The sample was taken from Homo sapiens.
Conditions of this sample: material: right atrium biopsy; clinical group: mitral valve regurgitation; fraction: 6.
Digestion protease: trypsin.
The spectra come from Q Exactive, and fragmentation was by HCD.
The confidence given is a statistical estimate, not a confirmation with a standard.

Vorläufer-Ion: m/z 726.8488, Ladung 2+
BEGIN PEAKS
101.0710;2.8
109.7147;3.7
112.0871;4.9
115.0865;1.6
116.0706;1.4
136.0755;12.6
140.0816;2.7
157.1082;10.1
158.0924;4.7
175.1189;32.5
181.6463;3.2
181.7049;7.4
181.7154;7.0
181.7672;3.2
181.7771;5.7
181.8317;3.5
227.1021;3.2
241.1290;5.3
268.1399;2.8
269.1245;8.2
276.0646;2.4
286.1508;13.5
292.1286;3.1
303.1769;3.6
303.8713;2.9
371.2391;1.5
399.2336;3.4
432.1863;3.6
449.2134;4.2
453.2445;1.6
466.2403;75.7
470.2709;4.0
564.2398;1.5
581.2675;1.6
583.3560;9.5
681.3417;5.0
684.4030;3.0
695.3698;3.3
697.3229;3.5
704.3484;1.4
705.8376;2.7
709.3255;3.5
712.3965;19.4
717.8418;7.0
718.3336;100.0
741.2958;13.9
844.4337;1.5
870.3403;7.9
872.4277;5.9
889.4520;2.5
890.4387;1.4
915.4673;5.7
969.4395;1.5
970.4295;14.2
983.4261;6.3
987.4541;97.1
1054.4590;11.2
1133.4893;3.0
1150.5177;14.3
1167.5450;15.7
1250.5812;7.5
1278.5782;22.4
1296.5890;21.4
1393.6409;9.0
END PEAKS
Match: RELALEC(+57.02)DYQR (99%)
Modified residues: carbamidomethylation on C7
Elemental formula: C60H97N19O21S
Calculated monoisotopic mass: 1451.6827 Da
Error: +0.2 ppm
Bond coverage: 10 of 10
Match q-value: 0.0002
Species: Homo sapiens
Precursor neutral mass: 1451.683 Da
Stretches of unproven order: none
Peak labels:
718.33  parent-NH3++
987.45  b8
466.24  y3
175.12  y1
1278.58  b10
1296.59  y10
712.40  b6
1167.55  y9
1150.52  b9
970.43  b8-NH3
741.30  y5
286.15  b2
136.08  imm(Y)
1054.46  y8
157.11  y1-H2O
583.36  b5
269.12  b2-NH3
870.34  y6
1250.58  a10
717.84  parent-H2O++
983.43  y7
872.43  b7
112.09  imm(R-NH3)
158.09  y1-NH3
449.21  y3-NH3
470.27  b4
303.18  y2
399.23  b3
695.37  b6-NH3
292.13  YQ internal
684.40  a6
1133.49  b9-NH3
101.07  imm(Q)
268.14  b2-H2O
276.06  C(+57.02)D internal
453.24  b4-NH3
581.27  y4
969.44  b8-H2O
844.43  a7
564.24  y4-NH3
371.24  a3